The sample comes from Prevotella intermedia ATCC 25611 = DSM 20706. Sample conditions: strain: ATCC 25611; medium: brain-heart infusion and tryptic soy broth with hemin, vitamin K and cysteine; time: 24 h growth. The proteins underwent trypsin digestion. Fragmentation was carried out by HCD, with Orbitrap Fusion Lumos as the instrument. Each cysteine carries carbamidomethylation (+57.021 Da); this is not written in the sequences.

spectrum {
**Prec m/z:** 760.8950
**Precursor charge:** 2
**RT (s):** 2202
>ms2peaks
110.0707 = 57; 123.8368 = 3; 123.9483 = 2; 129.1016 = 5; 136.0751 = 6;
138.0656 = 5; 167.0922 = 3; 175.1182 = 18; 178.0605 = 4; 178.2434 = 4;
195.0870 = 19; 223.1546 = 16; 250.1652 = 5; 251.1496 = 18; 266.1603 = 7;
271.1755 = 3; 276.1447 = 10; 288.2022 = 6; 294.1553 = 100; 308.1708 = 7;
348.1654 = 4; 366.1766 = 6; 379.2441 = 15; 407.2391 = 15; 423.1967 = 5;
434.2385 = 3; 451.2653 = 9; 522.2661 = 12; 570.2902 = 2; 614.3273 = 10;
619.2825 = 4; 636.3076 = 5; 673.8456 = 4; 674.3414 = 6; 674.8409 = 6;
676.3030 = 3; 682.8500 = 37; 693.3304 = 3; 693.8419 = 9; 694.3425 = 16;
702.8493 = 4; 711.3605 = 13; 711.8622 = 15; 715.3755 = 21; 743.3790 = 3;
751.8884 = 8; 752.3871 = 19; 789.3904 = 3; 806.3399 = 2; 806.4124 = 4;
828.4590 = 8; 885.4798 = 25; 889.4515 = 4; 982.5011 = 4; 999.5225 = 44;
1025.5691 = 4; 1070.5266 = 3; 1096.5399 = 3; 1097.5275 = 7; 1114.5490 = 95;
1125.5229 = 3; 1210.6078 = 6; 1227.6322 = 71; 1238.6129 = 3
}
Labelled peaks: 175.12 is y1 +R; 288.20 is y2 +I; 451.27 is y3 +Y; 614.33 is y4 +Y; 715.38 is y5 +T; 828.46 is y6 +L; 885.48 is y7 +G; 999.52 is y8 +N; 1114.55 is y9 +D; 1227.63 is y10 +L; 682.85 is y11++ +H; 711.36 is y12++ +G; 294.16 is b3 +VGH; 407.24 is b4 +L; 522.27 is b5 +D; 636.31 is b6 +N; 693.33 is b7 +G; 806.41 is b8 +L; 1070.53 is b10 +TY; 673.85 is b12++ +YI; 271.18 is y2-NH3; 434.24 is y3-NH3; 982.50 is y8-NH3; 1096.54 is y9-H2O; 1097.53 is y9-NH3; 1210.61 is y10-NH3; 674.34 is y11-NH3++; 702.85 is y12-NH3++; 276.14 is b3-H2O; 619.28 is b6-NH3; 676.30 is b7-NH3; 789.39 is b8-NH3; 889.45 is b9-H2O; 129.10 is a2; 266.16 is a3; 379.24 is a4; 751.89 is precursor-H2O++; 752.39 is precursor-NH3++; 167.09 is GH-CO internal; 195.09 is GH internal; 223.15 is HL-CO internal; 251.15 is HL internal; 308.17 is GHL internal; 366.18 is HLD internal; 423.20 is GHLD internal; 110.07 is imm. H; 136.08 is imm. Y; 674.84 is y11-NH3++ isotope; 711.86 is y12++ isotope
Call: VGHLDNGLTYYIR
Confidence: 99%
Modifications: none; Formula: C69H105N19O20; Monoisotopic mass: 1519.7783 Da; Mass error: -1.9 ppm; Bonds covered: 12 of 12; Order not shown by the fragments: none